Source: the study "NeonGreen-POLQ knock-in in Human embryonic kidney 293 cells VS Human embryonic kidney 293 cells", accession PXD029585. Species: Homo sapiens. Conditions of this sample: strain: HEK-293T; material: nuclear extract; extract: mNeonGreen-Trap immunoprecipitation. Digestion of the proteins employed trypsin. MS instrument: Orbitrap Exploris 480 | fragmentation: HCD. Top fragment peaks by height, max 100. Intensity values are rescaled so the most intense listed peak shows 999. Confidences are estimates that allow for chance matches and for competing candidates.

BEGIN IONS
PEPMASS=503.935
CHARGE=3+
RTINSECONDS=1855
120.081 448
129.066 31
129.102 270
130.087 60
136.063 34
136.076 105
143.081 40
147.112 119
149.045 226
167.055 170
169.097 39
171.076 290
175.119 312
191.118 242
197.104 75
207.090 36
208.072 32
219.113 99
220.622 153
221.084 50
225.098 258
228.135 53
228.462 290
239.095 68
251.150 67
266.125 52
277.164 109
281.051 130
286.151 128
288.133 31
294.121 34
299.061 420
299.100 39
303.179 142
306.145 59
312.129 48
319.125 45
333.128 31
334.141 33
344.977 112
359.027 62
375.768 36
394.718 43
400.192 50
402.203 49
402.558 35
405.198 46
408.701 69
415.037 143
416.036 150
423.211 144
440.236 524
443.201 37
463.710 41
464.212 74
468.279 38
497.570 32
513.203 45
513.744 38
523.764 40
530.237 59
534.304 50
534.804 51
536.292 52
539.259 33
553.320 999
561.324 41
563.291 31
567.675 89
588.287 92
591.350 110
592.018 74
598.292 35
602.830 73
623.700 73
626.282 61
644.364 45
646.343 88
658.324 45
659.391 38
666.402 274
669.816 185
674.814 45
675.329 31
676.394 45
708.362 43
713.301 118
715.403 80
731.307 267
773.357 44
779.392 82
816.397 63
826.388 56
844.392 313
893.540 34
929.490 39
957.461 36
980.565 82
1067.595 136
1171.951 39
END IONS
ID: AFSHSSNLILHQR, probability 99%
Formula: C66H104N22O19; Cleavages seen: 11 of 12; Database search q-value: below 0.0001; Source protein: Zinc finger protein with KRAB and SCAN domains 1 (ZKSCAN1, P17029); Organism: Homo sapiens; Precursor neutral mass: 1508.783 Da; Stretches of unproven order: A1-F2
Annotation: y1 175.119, y2 303.179, y3 440.236, y3^2 220.622, y4 553.320, y4^2 277.164, y5 666.402, y7 893.540, y8 980.565, y9 1067.595, y9^2 534.304, y10^2 602.830, y11^2 646.343, b2 219.113, b3 306.145, b4 443.201, b5 530.237, b7 731.307, b8 844.392, y2-17 286.151, y3-17 423.211, y4-17 536.292, b3-18 288.133, b7-18 713.301, b8-18 826.388, a2 191.118, a8 816.397, internal-SH-28 197.104, internal-SH-18 207.090, internal-SH 225.098, internal-NL 228.135, internal-LH 251.150, internal-HQ 266.125, internal-SHS-18 294.121, internal-SHS 312.129, imm(F) 120.081, y9^2 13C 534.804